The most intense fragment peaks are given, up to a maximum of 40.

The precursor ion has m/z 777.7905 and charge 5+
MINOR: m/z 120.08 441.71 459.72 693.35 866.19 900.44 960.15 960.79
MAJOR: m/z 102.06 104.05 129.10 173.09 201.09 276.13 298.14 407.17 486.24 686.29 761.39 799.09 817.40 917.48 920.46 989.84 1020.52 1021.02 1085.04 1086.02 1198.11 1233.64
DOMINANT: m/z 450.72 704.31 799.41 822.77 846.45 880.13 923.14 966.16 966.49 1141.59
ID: QFMPAELTAEETAAILETVMKETGASAKKDMGQVMK, probability 0.90
Mods: none | Elemental formula: C166H278N42O56S4 | Calculated monoisotopic mass: 3883.9080 Da | Precursor mass error: +2.1 ppm | Intensity explained: 74% | Bonds covered: 16 of 35 | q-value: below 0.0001 | Protein: GatB/YqeY domain protein (Amuc_0067, B2ULC3) | Position in protein: 99-134 | Observed mass: 3883.916 Da
Interpreted peaks: 102.06 is Imm-E, 104.05 is Imm-M, 120.08 is Imm-F, 129.10 is y1-H2O, 173.09 is internal-TA, 201.09 is internal-AE, 276.13 is b2, 298.14 is internal-PAE, 407.17 is b3, 686.29 is b6-H2O, 693.35 is y6, 704.31 is b6, 761.39 is y21 3+, 799.09 is y22 3+, 817.40 is b7, 822.77 is y23 3+, 846.45 is y24 3+, 880.13 is y25 3+, 900.44 is b8-H2O, 920.46 is y17 2+, 923.14 is y26 3+, 966.16 is y27 3+, 989.84 is y28 3+, 1020.52 is y19 2+, 1021.02 is y19 2+ 13C, 1085.04 is y20 2+, 1141.59 is y21 2+, 1198.11 is y22 2+, 1233.64 is y23 2+

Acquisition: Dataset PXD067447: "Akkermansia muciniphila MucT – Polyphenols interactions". Organism of origin: Akkermansia muciniphila ATCC BAA-835. Recorded for this sample: strain: MucT (ATCC BAA-835); material: cells; medium: basal medium; treatment: vehicle control; time: 12 h. Proteolysis: trypsin. Recorded with HCD fragmentation (instrument: Orbitrap Exploris 480).